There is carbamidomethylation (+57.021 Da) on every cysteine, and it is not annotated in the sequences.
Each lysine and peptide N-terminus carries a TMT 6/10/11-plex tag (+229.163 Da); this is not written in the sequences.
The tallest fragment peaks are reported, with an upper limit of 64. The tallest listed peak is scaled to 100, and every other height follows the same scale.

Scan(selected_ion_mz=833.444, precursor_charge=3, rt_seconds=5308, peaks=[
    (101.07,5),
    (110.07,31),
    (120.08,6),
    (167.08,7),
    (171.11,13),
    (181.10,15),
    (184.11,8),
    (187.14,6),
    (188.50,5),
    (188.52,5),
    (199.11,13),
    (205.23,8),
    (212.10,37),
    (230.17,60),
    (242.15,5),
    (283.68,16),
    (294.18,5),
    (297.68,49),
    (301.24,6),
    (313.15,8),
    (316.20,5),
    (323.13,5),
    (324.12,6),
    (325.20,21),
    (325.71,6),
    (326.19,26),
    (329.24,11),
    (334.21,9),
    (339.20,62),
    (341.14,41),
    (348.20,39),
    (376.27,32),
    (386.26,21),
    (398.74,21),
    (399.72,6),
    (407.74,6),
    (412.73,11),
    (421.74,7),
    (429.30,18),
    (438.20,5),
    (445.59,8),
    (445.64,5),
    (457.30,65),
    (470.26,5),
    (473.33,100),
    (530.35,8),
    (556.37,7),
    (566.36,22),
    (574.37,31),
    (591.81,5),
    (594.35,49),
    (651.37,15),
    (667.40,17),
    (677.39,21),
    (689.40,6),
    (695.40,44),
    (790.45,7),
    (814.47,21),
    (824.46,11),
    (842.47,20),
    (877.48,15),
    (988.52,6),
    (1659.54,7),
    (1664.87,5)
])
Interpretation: VGAHTFPNEPTLQSTDTPK, 0.99
PTMs: only the fixed ones
Molecular formula: C105[13C]8H178N26[15N]2O35
Theoretical neutral mass: 2497.3218 Da
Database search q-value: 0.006
Protein: ATP synthase complex subunit 8 (ATP8, A0A060VHV8)
Position in protein: 28-46
Organism: Sparus aurata
Order not fixed by the main ion series: P7-E9, P10-Q13
What each peak is:
101.07  imm(Q)
110.07  imm(H)
120.08  imm(F)
171.11  int. PT-CO
181.10  int. PT-H2O
184.11  int. PN-CO
199.11  int. PT
212.10  int. PN
230.17  tag ion
242.15  int. LQ
297.68  b4(2+)
301.24  a1
323.13  int. PNE-H2O
329.24  b1
339.20  b5-H2O(2+)
341.14  int. PNE
348.20  b5(2+)
376.27  y1
386.26  b2
412.73  b6-H2O(2+)
421.74  b6(2+)
429.30  a3
438.20  int. PNEP
457.30  b3
473.33  y2
556.37  y3-H2O
566.36  a4
574.37  y3
591.81  b9(2+)
594.35  b4
667.40  a5
677.39  b5-H2O
689.40  y4
695.40  b5
790.45  y5
814.47  a6
824.46  b6-H2O
842.47  b6
877.48  y6

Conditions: Sample origin: Sparus aurata. Enzymatic digestion was performed using trypsin. The peptide ions were fragmented by HCD.